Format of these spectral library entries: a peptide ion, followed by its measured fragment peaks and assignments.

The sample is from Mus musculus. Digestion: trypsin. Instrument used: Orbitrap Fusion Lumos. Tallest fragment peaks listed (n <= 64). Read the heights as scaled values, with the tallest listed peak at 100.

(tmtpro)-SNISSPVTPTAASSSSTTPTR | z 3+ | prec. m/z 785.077
110.07 26
136.08 17
158.09 22 y1-NH3
169.13 14
171.11 30
175.12 100 y1
181.10 36
197.13 11
199.11 42
216.10 34
226.12 20
230.17 39
250.12 12
252.13 11
268.13 40
286.15 22
295.14 20
298.18 19 PVT internal
303.17 10
303.18 10
305.21 49 intact tag
323.22 17
338.14 11
356.16 26
373.18 36
373.22 11 y3
378.18 17
379.16 12
388.29 18
390.21 11
392.25 17 b1
396.19 24
414.20 23
418.30 27
451.32 42
465.21 14
506.29 49 b2
527.26 10
528.28 16
553.27 14
554.26 19
571.28 72
588.31 19
591.38 14 a3
619.37 33 b3
688.39 14 b4-H2O
706.40 33 b4
741.36 36
742.35 15
749.38 16 y7
755.38 12
765.44 12 a5
767.38 37
775.43 48 b5-H2O
793.44 54 b5
797.38 10
836.41 14 y8
905.43 11 y9-H2O
923.44 38 y9
989.56 21 b7
994.48 38 y10
1065.51 24 y11
1090.60 13 b8
1263.61 64 y13
Confidence in the match: 99%

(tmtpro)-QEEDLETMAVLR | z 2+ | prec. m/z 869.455
110.07 10
120.08 4
136.08 5
158.09 6 y1-NH3
175.12 29 y1
183.15 4
201.12 4
213.09 4
230.17 16
233.09 4
243.13 3
248.19 3
271.18 6 y2-NH3
288.20 5 y2
304.13 5 TMA internal
305.21 16 intact tag
322.24 3
323.22 8
344.18 3 LET internal
356.11 3
358.16 3 EDL internal
387.27 4 y3
388.29 4
403.70 3
405.28 5 a1
410.99 3
420.24 3
427.30 3
433.27 11 b1
441.20 5
451.32 11
458.31 4 y4
459.21 3 DLET internal
562.31 5 b2
589.35 6 y5
653.52 3
690.40 14 y6
699.28 3
806.38 26 b4
819.44 4 y7
888.35 6
888.49 3
919.47 6 b5
932.52 39 y8
1047.55 11 y9
1048.51 6 b6
1120.57 3
1149.56 8 b7
1176.59 6 y10
1305.63 4 y11
1307.58 6
1320.65 6
1351.63 3 b9
1490.71 4
1508.73 6
1547.74 3
1560.74 5
1562.75 9
1564.74 15
1565.60 3
1577.76 16
1581.77 100
1585.77 5
1611.75 3
Confidence in the match: 99%

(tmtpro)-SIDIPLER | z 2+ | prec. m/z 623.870
110.07 65
116.07 7
120.08 25
136.08 40
141.10 7
157.10 9
158.09 7 y1-NH3
159.09 14
167.08 5
175.12 57 y1
181.59 6
183.15 10
185.09 6
201.12 7
211.14 6
212.10 6
226.12 8
230.17 35
255.14 6
269.12 6
305.21 50 intact tag
313.70 13
323.22 45
388.25 6
388.29 13
390.30 11
392.25 11 b1
392.72 9
396.74 6
406.26 10
418.30 48
420.24 8
425.80 6
442.25 10
451.32 80
489.33 43
497.27 16 y4-NH3
501.33 5
505.33 10 b2
514.30 20 y4
542.86 7
546.35 7
548.37 6
564.40 7
598.40 13
620.36 48 b3
626.39 7
627.38 98 y5
647.37 7
683.34 32
716.36 7
733.44 16 b4
754.38 11
755.38 24
768.47 10
854.45 13
875.44 15
946.48 23
1059.56 8
1086.60 11
1091.61 100
1146.59 14
1243.64 7
1246.73 32 p
Confidence in the match: 95%

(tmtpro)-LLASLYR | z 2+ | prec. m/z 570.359
110.07 16
120.08 13
136.08 33 immonium Y
158.09 6 y1-NH3
175.12 27 y1
206.09 5
230.17 17
305.21 18 intact tag
321.16 10 y2-NH3
323.22 6
338.18 4 y2
339.20 4
376.25 5
388.29 6
390.30 7 a1
406.26 7
418.30 24 b1
438.28 4
447.29 12
451.32 27
452.28 4
461.30 5
491.29 6
531.38 9 b2
533.32 10
564.40 8
576.37 4
578.33 8
602.42 10 b3
604.36 20
609.33 4 y5
663.36 7
664.37 25
671.44 9 b4-H2O
689.45 19 b4
693.45 4
722.42 7 y6
734.38 16
735.40 28
741.39 5
741.42 20
773.45 5
784.52 5 b5-H2O
802.53 6 b5
855.46 25
868.44 5
910.55 8
962.55 6
964.56 4
965.56 12
967.57 10
968.55 5
979.58 22
980.57 23
982.58 42
983.59 46
984.59 100
1011.58 19
1067.55 8
1083.57 28
1145.68 12
1549.95 5
1552.96 11
1553.81 12
Confidence in the match: 98%